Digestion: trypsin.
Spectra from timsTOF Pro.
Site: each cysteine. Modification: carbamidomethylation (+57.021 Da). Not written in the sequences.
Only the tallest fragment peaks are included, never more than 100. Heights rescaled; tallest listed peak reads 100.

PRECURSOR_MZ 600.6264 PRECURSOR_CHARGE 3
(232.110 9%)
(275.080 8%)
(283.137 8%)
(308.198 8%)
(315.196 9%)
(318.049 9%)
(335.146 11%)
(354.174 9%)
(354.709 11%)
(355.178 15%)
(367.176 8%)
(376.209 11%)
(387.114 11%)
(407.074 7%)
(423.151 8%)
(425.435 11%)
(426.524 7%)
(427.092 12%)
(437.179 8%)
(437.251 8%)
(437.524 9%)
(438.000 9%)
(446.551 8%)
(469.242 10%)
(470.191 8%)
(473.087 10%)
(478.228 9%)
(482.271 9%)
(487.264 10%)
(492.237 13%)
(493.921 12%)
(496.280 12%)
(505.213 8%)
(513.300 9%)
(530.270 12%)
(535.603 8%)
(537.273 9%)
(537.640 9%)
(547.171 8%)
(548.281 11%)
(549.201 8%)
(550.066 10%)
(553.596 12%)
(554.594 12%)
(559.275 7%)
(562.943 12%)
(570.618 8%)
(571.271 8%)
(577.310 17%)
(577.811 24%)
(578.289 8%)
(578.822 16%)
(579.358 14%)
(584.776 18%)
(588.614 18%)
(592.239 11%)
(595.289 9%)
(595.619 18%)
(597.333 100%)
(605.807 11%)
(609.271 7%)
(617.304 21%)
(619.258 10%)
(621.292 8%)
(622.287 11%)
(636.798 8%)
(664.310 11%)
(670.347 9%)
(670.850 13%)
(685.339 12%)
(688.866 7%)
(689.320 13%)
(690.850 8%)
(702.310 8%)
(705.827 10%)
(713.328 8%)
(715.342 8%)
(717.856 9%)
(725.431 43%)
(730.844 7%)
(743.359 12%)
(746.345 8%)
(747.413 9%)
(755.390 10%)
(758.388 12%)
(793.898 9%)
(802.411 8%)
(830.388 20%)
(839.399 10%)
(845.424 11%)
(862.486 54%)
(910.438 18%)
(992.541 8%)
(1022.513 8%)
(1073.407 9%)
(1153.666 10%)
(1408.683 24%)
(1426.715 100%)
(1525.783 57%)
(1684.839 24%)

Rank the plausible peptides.
NCVSWYQHKPGQAPK
Conf.: secure

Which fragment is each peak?
b2: 275.080
internal-PGQ: 283.137
internal-PGQA: 354.174
y7-NH3^2: 354.709
internal-SWY: 437.179
y9-NH3^2: 487.264
y10^2: 577.310
y6: 597.333
y11^2: 670.347
y11^2+i: 670.850
y7: 725.431
y8: 862.486
y12: 1426.715
y13: 1525.783

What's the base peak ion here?
The identity of the m/z 597.333 peak is y6: the last 6 residues (PGQAPK), charge 1+.

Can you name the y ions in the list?
y6, y7, y8, y10, y11, y12 and y13.

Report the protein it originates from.
Ig-like domain-containing protein (A0A8C1UIA8, Cyprinus carpio), residues 64 to 78 (not unique: other genes encoding it, 2).